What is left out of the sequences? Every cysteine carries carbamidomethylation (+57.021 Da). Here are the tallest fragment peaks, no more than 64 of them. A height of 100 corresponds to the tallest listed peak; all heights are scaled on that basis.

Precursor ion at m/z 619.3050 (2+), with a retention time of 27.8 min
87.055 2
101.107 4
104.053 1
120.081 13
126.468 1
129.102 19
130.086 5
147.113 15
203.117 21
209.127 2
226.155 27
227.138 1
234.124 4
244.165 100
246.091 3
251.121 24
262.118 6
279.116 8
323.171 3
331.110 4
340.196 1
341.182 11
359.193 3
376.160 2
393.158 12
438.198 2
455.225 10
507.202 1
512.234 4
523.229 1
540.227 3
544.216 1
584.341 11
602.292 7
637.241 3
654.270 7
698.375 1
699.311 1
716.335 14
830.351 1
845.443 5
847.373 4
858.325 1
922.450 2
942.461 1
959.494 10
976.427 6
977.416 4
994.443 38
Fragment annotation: 147.113: y1, 244.165: y2, 359.193: y3, 584.341: y5, 698.375: y6, 845.443: y7, 959.494: y8, 279.116: b2, 393.158: b3, 540.227: b4, 654.270: b5, 994.443: b8, 129.102: y1-H2O, 130.086: y1-NH3, 226.155: y2-H2O, 227.138: y2-NH3, 341.182: y3-H2O, 942.461: y8-NH3, 637.241: b5-NH3, 976.427: b8-H2O, 977.416: b8-NH3, 251.121: a2, 512.234: a4, 234.124: int. NF-CO, 246.091: int. MN, 262.118: int. NF, 340.196: int. NPK, 376.160: int. NFN, 455.225: int. NPKD, 507.202: int. MNFN, 87.055: N immonium, 101.107: K immonium, 104.053: M immonium, 120.081: F immonium
Interpretation: FMNFNPKDPK (0.99)
Elemental formula: C57H84N14O15S; Calculated mass: 1236.5961 Da; Error: -0.6 ppm; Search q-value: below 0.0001; Protein match: Transketolase (SMACR_04018, A0A8S8ZPE7); Location: 48-57; Protein's organism: Sordaria macrospora; Observed mass: 1236.595 Da; Residues whose order the peaks leave open: F1-M2, P6-K7

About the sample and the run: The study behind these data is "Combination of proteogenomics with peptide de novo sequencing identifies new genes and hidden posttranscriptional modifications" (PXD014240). Sampled organism(s): Sordaria macrospora. Experimental condition: strain: R19027 (wild type); genotype: wild type; genome: PRJNA391581; material: mycelium; time: 7 days; medium: BMM liquid medium; method: trypsin digestion, pH 8. Proteolytic enzyme: trypsin.